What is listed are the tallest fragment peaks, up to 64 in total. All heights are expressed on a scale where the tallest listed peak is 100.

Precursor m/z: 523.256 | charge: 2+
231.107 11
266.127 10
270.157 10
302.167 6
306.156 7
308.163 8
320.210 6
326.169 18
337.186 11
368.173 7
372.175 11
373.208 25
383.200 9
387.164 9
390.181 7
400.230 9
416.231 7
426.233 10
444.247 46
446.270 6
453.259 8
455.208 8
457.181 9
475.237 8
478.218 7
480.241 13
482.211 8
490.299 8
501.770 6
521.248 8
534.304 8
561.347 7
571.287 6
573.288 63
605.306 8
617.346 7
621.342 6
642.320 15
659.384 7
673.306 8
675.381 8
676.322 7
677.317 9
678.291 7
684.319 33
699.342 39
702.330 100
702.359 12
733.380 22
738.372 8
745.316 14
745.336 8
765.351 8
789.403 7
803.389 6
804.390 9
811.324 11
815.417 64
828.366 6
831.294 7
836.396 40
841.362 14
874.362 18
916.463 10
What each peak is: 326.169 = b3-18; 372.175 = internal LEE; 373.208 = y3; 426.233 = y4-18; 444.247 = y4; 455.208 = b4-18; 573.288 = y5; 673.306 = b6; 684.319 = y6-18; 702.330 = y6; 815.417 = y7; 916.463 = y8
Candidate: ETLEEAPEK
Reliability: 99%
Other possibilities: nothing close
Modified residues: none | Bond coverage: 6 of 8 | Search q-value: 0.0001 | Order not fixed by the main ion series: P7-K9

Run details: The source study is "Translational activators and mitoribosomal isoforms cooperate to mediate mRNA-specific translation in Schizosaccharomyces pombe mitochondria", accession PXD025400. Source organism: Schizosaccharomyces pombe 927. Sample conditions: material: mitochondria; extract: anti-cMyc immunoprecipitate. Digestion protease: trypsin. Acquisition instrument: timsTOF Pro.